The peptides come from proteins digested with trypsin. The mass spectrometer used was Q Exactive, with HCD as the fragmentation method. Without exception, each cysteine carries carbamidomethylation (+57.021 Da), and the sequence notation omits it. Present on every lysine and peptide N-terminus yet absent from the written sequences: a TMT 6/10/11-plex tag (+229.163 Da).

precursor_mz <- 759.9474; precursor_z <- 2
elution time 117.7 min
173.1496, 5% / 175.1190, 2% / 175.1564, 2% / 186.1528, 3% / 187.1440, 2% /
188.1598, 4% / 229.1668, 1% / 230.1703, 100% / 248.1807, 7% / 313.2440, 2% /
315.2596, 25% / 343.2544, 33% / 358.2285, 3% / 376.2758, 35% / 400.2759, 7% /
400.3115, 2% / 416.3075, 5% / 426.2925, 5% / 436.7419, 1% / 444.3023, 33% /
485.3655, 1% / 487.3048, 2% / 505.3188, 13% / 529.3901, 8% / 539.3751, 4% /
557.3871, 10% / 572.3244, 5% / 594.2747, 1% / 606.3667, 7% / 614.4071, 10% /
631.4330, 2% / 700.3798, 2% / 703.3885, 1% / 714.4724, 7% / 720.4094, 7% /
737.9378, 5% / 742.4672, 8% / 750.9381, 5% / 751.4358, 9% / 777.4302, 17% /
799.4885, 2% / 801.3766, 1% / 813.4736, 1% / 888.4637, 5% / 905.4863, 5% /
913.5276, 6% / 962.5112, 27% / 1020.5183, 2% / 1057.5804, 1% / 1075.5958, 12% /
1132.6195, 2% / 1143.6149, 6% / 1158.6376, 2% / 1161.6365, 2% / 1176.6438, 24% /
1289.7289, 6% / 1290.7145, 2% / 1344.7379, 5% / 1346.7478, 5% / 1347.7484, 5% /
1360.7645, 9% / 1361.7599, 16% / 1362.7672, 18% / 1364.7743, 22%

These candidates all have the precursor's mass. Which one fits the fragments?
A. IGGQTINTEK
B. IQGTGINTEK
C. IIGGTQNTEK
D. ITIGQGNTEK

D
Matched fragment ions of the b and y series: 10 for A, 9 for B, 9 for C and 17 for D.

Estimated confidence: confident, 99%
Matched peaks: 376.2758 y1 | 505.3188 y2 | 606.3667 y3 | 720.4094 y4 | 777.4302 y5 | 905.4863 y6 | 962.5112 y7 | 1075.5958 y8 | 1176.6438 y9 | 343.2544 b1 | 444.3023 b2 | 557.3871 b3 | 614.4071 b4 | 742.4672 b5 | 799.4885 b6 | 913.5276 b7 | 1143.6149 b9 | 487.3048 y2-H2O | 703.3885 y4-NH3 | 888.4637 y6-NH3 | 1057.5804 y8-H2O | 1158.6376 y9-H2O | 426.2925 b2-H2O | 539.3751 b3-H2O | 315.2596 a1 | 416.3075 a2 | 529.3901 a3 | 714.4724 a5 | 750.9381 prec-H2O 2+ | 751.4358 prec-NH3 2+ | 230.1703 whole tag